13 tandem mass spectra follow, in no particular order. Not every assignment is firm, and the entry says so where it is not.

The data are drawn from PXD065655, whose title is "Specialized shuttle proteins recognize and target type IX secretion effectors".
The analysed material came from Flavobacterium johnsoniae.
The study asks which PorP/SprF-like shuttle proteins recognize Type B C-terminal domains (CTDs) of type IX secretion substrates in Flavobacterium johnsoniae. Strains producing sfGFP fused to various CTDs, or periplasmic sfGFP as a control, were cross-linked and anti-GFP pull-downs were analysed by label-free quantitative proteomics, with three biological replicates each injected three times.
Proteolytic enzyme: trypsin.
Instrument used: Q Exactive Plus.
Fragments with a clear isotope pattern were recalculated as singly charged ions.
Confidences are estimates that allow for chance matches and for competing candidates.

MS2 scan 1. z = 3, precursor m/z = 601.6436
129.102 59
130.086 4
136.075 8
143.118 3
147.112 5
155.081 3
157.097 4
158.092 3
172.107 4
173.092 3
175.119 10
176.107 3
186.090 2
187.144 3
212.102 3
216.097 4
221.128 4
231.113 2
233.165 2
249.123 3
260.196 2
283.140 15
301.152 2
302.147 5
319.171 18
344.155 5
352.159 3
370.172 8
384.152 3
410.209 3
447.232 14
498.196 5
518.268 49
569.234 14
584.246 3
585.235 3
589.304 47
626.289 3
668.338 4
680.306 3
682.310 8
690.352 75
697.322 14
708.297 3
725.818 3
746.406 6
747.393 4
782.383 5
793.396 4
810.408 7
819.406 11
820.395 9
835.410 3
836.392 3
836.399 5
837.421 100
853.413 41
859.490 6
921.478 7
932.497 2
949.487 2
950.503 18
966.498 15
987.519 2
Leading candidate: GVKPND[+57.0215]NALFTAAQGSR (confidence 0.60); alternatively GVK[+57.0215]PNDNALFTAAQGSR (confidence 0.10); alternatively anything else (confidence 0.30)
The doubt is over which residue is modified.
Explained peaks (top candidate):
a2	129.102
internal-TA-18	155.081
b2	157.097
y1-17	158.092
internal-TA	173.092
y1	175.119
internal-PN	212.102
internal-FT-28	221.128
internal-FT-18	231.113
internal-FT	249.123
y3-17	302.147
y3	319.171
internal-AQGS	344.155
internal-PND[+57.0215]	384.152
y8-18^2+	410.209
y4	447.232
internal-PND[+57.0215]N	498.196
y5	518.268
internal-PND[+57.0215]NA	569.234
y6	589.304
b6	668.338
y7	690.352
b7	782.383
y8-18	819.406
y8-17	820.395
b8-18	835.410
b8-17	836.392
y8	837.421
b8	853.413
y9-18	932.497
y9	950.503
b9	966.498

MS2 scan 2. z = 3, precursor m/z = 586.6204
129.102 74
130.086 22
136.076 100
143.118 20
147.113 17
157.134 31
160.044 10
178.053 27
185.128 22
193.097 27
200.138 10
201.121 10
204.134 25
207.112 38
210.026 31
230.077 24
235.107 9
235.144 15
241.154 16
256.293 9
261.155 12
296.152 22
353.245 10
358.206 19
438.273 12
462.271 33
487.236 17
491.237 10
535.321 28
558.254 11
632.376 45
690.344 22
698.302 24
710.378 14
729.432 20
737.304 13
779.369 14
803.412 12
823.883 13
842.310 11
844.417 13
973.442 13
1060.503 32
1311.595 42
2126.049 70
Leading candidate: IAYVDQSHSNID[+57.0215]PNK (confidence 0.70); alternatively anything else (confidence 0.30)
Explained peaks:
y1-18	129.102
y1-17	130.086
immonium Y	136.076
y1	147.113
a2	157.134
b2	185.128
y2	261.155
y3	358.206
y8^2+	491.237
b10^2+	558.254
b6	690.344
y7	844.417
y11	1311.595

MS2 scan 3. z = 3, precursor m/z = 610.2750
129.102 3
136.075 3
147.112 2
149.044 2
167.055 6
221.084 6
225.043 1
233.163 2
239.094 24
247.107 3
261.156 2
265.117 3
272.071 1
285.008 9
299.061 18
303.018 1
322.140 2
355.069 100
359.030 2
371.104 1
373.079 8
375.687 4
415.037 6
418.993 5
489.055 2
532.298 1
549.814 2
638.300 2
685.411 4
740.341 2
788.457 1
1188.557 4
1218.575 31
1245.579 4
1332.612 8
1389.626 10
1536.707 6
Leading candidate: E[+57.0215]YFGSGGESDDSRPIR (confidence 0.20); alternatively [+57.0215]-EYFGSGGESDDSRPIR (confidence 0.10); alternatively anything else (confidence 0.70)
The doubt is over which residue is modified.
Explained peaks (top candidate):
immonium Y	136.075
a2	322.140
y12^2+	638.300
y14^2+	740.341
y11	1188.557
y13	1332.612

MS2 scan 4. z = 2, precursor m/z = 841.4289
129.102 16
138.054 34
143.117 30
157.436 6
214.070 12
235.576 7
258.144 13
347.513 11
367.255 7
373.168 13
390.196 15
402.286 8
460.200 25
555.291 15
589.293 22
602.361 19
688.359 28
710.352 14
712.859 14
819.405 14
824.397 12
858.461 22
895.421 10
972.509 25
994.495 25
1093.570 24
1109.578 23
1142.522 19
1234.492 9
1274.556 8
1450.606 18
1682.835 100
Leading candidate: [+57.0215]-LSSDLHNAVVAQNEK (confidence 0.50); alternatively LSSD[+57.0215]LHNAVVAQNEK (confidence 0.05); alternatively anything else (confidence 0.45)
The doubt is over which residue is modified.
Explained peaks (top candidate):
y1-18	129.102
a1	143.117
b2	258.144
y3-17	373.168
y3	390.196
b4	460.200
y10^2+	555.291
y5	589.293
y6	688.359
b6	710.352
y13^2+	712.859
b7	824.397
y8	858.461
b8	895.421
y9	972.509
b9	994.495
b10	1093.570
y10	1109.578

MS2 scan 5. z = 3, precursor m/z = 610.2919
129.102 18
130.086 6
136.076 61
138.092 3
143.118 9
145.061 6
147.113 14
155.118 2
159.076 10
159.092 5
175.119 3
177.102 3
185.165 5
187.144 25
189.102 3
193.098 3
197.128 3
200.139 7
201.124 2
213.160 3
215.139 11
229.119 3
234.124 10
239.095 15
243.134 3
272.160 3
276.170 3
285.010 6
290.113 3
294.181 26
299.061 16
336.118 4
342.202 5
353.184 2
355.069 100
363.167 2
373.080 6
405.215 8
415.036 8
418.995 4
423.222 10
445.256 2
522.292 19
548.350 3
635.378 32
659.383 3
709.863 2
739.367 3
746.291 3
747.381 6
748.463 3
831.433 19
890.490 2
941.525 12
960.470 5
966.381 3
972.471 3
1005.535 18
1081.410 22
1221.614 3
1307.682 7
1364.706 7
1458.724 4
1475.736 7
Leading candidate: DGYESD[+57.0215]KNDIIVEFK (confidence 0.35); alternatively DGYE[+57.0215]SDKNDIIVEFK (confidence 0.25); alternatively DGYESDKND[+57.0215]IIVEFK (confidence 0.05); alternatively DGYESDK[+57.0215]NDIIVEFK (confidence 0.05); alternatively anything else (confidence 0.30)
The doubt is over which residue is modified.
Explained peaks (top candidate):
y1-18	129.102
y1-17	130.086
immonium Y	136.076
a2	145.061
y1	147.113
y2-18	276.170
y2	294.181
b3	336.118
internal-DII	342.202
y3-18	405.215
y3	423.222
y4	522.292
y5	635.378
y12^2+	747.381
y6	748.463
b8	966.381
b9	1081.410
y11	1364.706
y12-18	1475.736

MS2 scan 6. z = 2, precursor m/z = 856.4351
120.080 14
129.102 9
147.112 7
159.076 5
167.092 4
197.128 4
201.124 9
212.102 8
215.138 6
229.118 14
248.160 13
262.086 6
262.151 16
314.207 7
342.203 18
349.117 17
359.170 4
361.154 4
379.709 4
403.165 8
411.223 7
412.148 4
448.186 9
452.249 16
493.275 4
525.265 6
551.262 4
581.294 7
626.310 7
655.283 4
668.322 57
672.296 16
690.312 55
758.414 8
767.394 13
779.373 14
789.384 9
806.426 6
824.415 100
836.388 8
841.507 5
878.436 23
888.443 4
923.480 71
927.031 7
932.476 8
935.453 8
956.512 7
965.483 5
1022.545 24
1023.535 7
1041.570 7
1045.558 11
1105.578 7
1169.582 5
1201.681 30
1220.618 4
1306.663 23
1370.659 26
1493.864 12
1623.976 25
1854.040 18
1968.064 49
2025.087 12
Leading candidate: [+27.9949]-SLISNM[+15.9949]VVGVSEGFTK (confidence 0.65); alternatively S[+27.9949]LISNM[+15.9949]VVGVSEGFTK (confidence 0.25); alternatively anything else (confidence 0.10)
The doubt is over which residue is modified.
Protein match: Large ribosomal subunit protein uL6 (rplF, A5FN06) | Position in protein: 69-84
Explained peaks (top candidate):
immonium F	120.080
y1-18	129.102
y1	147.112
a2	201.124
b2	229.118
y2	248.160
internal-NM[+15.9949]	262.086
a3	314.207
b3	342.203
internal-SNM[+15.9949]	349.117
internal-NM[+15.9949]V	361.154
b4-18	411.223
internal-SNM[+15.9949]V	448.186
y4	452.249
b5-18	525.265
y5	581.294
b6-64	626.310
y6	668.322
b6-18	672.296
b6	690.312
y7	767.394
b7	789.384
y8	824.415
b8	888.443
y9	923.480
y10	1022.545
y11	1169.582
y13-64	1306.663
y13	1370.659

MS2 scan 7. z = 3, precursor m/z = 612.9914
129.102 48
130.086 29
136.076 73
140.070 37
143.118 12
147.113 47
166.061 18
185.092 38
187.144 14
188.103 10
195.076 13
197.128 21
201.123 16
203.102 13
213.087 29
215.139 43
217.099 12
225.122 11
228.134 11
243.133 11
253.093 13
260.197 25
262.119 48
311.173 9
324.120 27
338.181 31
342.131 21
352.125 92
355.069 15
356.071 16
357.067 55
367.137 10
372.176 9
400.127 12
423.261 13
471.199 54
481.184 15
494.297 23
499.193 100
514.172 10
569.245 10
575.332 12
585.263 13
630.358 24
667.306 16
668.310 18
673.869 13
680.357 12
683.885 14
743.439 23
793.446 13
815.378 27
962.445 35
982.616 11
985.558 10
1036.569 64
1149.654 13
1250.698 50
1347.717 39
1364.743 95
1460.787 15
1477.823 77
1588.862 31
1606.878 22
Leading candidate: ETELNTLDKLE[+57.0215]AYIK (confidence 0.75); alternatively anything else (confidence 0.25)
Explained peaks:
y1-18	129.102
y1-17	130.086
immonium Y	136.076
y1	147.113
internal-TL-28	187.144
internal-TL-18	197.128
a2	203.102
b2-18	213.087
internal-TL	215.139
internal-EL-18	225.122
internal-LN	228.134
internal-EL	243.133
y2	260.197
b3-18	342.131
y3	423.261
y4	494.297
y9^2+	575.332
y11-18^2+	673.869
y5	680.357
y6	793.446
y8	1036.569
y9	1149.654
y10	1250.698
y11-17	1347.717
y11	1364.743
y12-17	1460.787
y12	1477.823
y13-18	1588.862
y13	1606.878

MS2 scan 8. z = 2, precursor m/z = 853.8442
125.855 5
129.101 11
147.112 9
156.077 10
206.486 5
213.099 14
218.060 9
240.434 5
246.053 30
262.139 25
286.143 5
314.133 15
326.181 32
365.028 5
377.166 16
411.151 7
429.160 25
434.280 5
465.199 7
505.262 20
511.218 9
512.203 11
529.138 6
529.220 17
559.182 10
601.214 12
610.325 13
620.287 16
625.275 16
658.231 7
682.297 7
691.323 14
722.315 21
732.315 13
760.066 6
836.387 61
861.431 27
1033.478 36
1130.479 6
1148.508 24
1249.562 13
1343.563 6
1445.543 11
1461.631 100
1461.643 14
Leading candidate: [+27.9949]-GC[+57.0215]PDTDGDGIADKDDK (confidence 0.85); alternatively anything else (confidence 0.15)
Order taken from the database: G1-C2, P3-D4, G7-D8, G9-I10
Explained peaks:
y1-18	129.101
y1	147.112
a2	218.060
b2	246.053
y2	262.139
internal-PDT	314.133
y3	377.166
internal-PDTD	429.160
y4	505.262
b5	559.182
y5	620.287
y12^2+	625.275
y6	691.323
y14-18^2+	722.315
y8	861.431
y10	1033.478
y11	1148.508
y12	1249.562
b14	1445.543
y14	1461.631

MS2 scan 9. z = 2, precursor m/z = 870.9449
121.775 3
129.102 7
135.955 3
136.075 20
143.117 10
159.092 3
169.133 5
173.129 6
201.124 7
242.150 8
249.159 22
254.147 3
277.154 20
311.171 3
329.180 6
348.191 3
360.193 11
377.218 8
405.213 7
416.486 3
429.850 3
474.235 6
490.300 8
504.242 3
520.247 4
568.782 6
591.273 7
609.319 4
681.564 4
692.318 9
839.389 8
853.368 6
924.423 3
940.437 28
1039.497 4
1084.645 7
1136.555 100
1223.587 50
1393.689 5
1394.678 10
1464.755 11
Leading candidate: LYAGLSPVTFTSAD[+57.0215]NK (confidence 0.70); alternatively anything else (confidence 0.30)
Explained peaks:
y1-18	129.102
immonium Y	136.075
internal-LS-28	173.129
internal-LS	201.124
internal-AGL	242.150
a2	249.159
b2	277.154
internal-AGLS	329.180
b3	348.191
a4	377.218
b4	405.213
y4	504.242
y10^2+	568.782
y5	591.273
y6	692.318
y7	839.389
y8	940.437
y9	1039.497
y10	1136.555
y11	1223.587
y13	1393.689

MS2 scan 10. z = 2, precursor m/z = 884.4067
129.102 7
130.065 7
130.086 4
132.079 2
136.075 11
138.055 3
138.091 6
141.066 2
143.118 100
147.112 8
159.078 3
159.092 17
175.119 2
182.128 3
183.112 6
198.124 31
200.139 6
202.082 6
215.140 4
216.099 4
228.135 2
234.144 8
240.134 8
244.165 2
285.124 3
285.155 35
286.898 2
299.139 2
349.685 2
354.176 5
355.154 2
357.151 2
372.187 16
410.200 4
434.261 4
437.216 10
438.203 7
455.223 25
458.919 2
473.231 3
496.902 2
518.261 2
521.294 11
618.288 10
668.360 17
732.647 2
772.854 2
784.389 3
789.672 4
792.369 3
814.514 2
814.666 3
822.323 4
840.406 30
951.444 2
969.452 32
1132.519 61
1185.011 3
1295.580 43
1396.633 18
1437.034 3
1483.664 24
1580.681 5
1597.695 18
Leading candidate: [+57.0215]-INSTYYEGDFSSLSK (confidence 0.85); alternatively anything else (confidence 0.15)
Protein match: Hypothetical lipoprotein (Fjoh_1066, A5FL25) | Position in protein: 110-124 | Order taken from the database: G8-D9, S12-L13
Explained peaks:
y1-18	129.102
y1-17	130.086
immonium Y	136.075
a1	143.118
y1	147.112
internal-NS	202.082
y2	234.144
b2	285.155
b3-18	354.176
b3	372.187
y4	434.261
b4-18	455.223
b4	473.231
y5	521.294
b5-18	618.288
y6	668.360
y8	840.406
y9-18	951.444
y9	969.452
y10	1132.519
y11	1295.580
y12	1396.633
y13	1483.664
y14-17	1580.681
y14	1597.695

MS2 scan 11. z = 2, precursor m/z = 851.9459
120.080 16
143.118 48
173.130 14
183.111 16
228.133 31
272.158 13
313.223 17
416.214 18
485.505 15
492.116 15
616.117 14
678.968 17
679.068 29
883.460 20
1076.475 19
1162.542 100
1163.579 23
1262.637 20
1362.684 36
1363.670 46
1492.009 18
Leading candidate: GLGITVSSEVVTGSPD[+57.0215]K (confidence 0.35); alternatively anything else (confidence 0.65)
Explained peaks:
a2	143.118
b3	228.133
internal-GIT	272.158
y3	416.214
y11	1162.542
y13	1362.684

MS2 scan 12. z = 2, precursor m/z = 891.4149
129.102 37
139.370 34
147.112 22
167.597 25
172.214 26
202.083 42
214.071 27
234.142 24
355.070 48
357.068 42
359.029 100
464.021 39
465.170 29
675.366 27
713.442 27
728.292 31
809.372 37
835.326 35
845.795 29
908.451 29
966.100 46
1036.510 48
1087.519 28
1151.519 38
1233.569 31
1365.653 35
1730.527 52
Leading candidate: SNNTTIDQVES[+27.9949]M[+15.9949]ALSK (confidence 0.80); alternatively SNNTTIDQVESM[+15.9949]ALS[+27.9949]K (confidence 0.05); alternatively anything else (confidence 0.15)
The doubt is over which residue is modified.
Protein match: Polysaccharide export protein (Fjoh_0353, A5FN31) | Position in protein: 52-67
Explained peaks (top candidate):
y1-18	129.102
y1	147.112
b2	202.083
y2	234.142
y7	809.372
y8	908.451
y9	1036.510
y10-64	1087.519
y10	1151.519
y12	1365.653

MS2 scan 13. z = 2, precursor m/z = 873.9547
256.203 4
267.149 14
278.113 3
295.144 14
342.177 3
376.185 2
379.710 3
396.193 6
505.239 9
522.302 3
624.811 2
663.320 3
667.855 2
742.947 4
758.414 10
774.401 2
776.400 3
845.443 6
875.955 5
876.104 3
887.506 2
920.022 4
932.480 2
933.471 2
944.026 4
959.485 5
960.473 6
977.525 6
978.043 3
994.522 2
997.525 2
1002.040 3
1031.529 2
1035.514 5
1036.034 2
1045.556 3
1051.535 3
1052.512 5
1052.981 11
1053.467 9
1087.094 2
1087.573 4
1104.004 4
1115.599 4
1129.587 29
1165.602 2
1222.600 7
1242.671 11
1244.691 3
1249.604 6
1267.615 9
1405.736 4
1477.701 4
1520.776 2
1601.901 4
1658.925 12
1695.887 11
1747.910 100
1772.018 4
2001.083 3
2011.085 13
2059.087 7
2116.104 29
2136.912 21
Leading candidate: NLNYIGLGQLD[+57.0215]LDNK (confidence 0.35); alternatively anything else (confidence 0.65)
Explained peaks:
b3	342.177
y3	376.185
b4	505.239
y6	774.401
b8	845.443
y8	959.485
y10	1129.587
y11	1242.671
y12	1405.736